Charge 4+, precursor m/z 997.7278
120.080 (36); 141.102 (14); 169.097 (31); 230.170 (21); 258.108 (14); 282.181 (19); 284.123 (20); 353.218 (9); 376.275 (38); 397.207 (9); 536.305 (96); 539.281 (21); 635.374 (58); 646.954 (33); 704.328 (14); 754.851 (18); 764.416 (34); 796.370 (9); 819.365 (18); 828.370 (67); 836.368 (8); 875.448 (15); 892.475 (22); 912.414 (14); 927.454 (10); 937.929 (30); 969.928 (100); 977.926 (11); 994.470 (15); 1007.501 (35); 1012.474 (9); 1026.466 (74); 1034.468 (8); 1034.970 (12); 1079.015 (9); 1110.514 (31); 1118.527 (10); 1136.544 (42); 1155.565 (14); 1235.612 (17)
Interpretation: [+229.1629]-AHC[+57.0215]LSEVEHDTM[+31.9898]PADLPAIAADFVEDQEVC[+57.0215]K[+229.1629], highly likely
PTMs: a TMT 6/10/11-plex tag on the N-terminus, carbamidomethylation on C3, dioxidation on M12, carbamidomethylation on C30 and a TMT 6/10/11-plex tag on K31; Precursor mass error: +2.0 ppm; Share of listed intensity explained: 62%; Protein match: Albumin (Alb, P07724); Position in protein: 311-341; Protein's organism: Mus musculus; Precursor neutral mass: 3986.882 Da; Order not fixed by the main ion series: A1-E6, V7-E8, H9-D10, P13-D15, P17-F23
Annotation: 376.275 = y1, 536.305 = y2, 635.374 = y3, 764.416 = y4, 892.475 = y5, 1007.501 = y6, 1136.544 = y7, 1235.612 = y8, 927.454 = b6, 1155.565 = b8, 704.328 = b10++, 754.851 = b11++, 836.368 = b12++, 977.926 = b15++, 1034.468 = b16++, 994.470 = b25+++, 875.448 = y5-NH3, 141.102 = internal-PA-CO, 169.097 = internal-PA, 258.108 = internal-QE, 282.181 = internal-LPA, 284.123 = internal-PAD, 353.218 = internal-PAIA, 397.207 = internal-PADL, 539.281 = internal-PAIAAD, 120.080 = imm F, 230.170 = intact tag, 1034.970 = b16++ M+1

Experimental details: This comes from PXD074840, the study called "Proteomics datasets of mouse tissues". Species: Mus musculus. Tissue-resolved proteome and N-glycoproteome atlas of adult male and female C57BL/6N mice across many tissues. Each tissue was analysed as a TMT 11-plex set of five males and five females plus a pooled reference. Experimental condition: strain: C57BL/6N; sex: male and female mixed in TMT set. The proteins underwent trypsin digestion. Spectra from Orbitrap Exploris 240, fragmentation method HCD.